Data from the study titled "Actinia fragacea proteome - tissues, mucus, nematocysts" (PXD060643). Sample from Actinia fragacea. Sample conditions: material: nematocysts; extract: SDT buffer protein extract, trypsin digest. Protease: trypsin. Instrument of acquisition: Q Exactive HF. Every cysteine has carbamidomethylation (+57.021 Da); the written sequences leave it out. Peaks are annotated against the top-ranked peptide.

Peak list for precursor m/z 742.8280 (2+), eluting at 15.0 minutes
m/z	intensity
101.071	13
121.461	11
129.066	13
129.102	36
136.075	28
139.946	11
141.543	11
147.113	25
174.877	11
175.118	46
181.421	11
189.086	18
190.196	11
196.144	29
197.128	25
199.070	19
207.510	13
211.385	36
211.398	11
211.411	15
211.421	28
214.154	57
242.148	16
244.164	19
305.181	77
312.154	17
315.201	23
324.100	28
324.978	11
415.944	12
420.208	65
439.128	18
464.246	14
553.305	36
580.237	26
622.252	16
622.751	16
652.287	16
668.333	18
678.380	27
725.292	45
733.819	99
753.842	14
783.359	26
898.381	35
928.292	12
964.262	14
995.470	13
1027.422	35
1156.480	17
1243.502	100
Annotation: {"175.12": "y1 +R", "553.31": "y4 +SYK", "668.33": "y5 +D", "783.36": "y6 +D", "898.38": "y7 +D", "1027.42": "y8 +E", "1156.48": "y9 +E", "1243.50": "y10 +S", "622.25": "y10^2", "242.15": "b2 +QL", "312.15": "b3-NH3", "101.07": "a1", "214.15": "a2", "733.82": "p-H2O^2", "136.08": "imm. Y", "622.75": "y10^2 13C"}
Candidate peptides:
#1 QLSEEDDDSYKR, 99%
Modified residues: none
Chemical formula: C60H93N17O27
Calculated mass: 1483.6427 Da
Error: -0.8 ppm
Source protein: Large ribosomal subunit protein uL18 (LOC116297726, A0A6P8I247)
Observed mass: 1483.641 Da